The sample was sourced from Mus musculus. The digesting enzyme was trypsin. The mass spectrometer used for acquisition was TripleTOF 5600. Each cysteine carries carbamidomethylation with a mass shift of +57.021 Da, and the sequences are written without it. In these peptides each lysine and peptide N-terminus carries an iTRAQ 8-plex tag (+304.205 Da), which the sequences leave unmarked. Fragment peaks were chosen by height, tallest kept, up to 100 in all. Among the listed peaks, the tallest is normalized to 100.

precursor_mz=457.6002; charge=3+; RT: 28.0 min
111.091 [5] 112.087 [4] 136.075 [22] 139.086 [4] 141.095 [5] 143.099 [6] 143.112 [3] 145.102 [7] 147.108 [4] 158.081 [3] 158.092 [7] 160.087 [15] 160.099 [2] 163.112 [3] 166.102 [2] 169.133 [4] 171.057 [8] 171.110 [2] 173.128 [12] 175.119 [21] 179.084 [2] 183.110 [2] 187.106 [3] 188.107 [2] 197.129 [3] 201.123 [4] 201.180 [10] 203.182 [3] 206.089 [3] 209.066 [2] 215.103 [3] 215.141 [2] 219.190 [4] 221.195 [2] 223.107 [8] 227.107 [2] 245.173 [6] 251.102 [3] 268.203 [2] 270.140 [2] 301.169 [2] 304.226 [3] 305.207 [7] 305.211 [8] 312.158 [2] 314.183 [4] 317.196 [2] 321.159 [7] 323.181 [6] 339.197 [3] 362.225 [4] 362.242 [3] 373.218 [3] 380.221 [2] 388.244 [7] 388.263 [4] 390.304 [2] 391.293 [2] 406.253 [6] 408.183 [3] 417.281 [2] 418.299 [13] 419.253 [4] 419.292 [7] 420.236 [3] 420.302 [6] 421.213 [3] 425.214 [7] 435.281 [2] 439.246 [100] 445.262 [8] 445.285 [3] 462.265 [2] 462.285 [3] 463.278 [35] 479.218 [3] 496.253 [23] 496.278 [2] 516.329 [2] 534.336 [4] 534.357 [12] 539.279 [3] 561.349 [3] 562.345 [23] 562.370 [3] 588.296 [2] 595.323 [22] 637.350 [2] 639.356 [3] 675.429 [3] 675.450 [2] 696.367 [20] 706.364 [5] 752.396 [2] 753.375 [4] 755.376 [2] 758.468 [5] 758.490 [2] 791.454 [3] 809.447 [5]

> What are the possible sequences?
{"TGVLTVASYR": "99%"}

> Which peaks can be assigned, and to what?
112.087 is immonium R-NH3, 136.075 is immonium Y, 158.092 is y_1-NH3, 175.119 is y_1, 305.211 is intact tag, 321.159 is y_2-NH3, 406.253 is b_1, 408.183 is y_3-NH3, 425.214 is y_3, 435.281 is a_2, 445.262 is b_2-H2O, 463.278 is b_2, 479.218 is y_4-NH3, 496.253 is y_4, 534.357 is a_3, 562.345 is b_3, 595.323 is y_5, 675.429 is b_4, 696.367 is y_6, 758.468 is b_5-H2O, 791.454 is y_7-H2O, 809.447 is y_7

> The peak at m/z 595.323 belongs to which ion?
You are looking at y_5 at m/z 595.323, which corresponds to the last 5 residues (VASYR), charge 1+.